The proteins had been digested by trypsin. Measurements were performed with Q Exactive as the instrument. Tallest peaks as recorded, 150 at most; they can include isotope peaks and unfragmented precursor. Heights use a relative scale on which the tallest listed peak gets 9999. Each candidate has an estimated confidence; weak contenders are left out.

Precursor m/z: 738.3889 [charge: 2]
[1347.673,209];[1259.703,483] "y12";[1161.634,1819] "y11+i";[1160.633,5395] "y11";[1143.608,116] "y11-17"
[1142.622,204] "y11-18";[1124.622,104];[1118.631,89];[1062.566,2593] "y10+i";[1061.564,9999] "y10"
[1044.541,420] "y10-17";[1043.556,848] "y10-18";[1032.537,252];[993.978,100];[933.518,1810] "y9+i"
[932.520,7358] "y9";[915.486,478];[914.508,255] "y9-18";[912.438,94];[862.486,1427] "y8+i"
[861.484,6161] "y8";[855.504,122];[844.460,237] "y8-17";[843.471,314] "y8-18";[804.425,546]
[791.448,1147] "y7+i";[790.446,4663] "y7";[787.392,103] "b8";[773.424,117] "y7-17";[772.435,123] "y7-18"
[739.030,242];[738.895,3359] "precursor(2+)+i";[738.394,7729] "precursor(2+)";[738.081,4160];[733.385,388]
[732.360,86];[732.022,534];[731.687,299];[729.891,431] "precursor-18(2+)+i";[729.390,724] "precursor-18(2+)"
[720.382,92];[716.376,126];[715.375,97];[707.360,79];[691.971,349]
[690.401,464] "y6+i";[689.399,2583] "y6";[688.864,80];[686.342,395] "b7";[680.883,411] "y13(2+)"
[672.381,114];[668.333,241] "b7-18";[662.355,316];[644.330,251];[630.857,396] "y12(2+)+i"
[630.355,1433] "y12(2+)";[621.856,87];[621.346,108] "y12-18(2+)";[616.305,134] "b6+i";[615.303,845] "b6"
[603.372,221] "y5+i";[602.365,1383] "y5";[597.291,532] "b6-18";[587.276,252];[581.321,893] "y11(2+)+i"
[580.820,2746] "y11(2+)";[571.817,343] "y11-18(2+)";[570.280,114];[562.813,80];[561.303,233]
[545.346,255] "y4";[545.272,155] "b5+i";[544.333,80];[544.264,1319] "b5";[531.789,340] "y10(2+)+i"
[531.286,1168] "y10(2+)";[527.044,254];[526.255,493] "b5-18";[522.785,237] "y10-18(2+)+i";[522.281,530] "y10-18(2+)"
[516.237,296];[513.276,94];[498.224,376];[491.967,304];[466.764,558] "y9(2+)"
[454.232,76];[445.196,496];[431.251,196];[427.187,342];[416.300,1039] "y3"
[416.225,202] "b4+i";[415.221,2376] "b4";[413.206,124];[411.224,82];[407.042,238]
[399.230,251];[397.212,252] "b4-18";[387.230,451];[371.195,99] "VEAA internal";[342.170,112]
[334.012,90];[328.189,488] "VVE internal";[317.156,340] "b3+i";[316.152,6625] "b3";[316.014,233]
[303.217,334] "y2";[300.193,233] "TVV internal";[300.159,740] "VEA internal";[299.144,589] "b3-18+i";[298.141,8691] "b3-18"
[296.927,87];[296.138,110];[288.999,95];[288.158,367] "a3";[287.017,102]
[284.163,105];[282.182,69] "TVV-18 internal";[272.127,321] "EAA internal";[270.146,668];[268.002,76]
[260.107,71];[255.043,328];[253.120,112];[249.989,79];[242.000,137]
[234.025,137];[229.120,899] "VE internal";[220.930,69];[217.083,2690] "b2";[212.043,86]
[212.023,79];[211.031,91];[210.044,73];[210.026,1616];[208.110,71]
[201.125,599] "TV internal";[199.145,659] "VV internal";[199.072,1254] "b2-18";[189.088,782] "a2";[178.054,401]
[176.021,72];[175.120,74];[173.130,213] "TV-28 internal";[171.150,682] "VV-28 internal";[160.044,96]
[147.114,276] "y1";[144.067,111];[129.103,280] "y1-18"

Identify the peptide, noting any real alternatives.
DTVVEAATSGELRK
ID confidence: 99%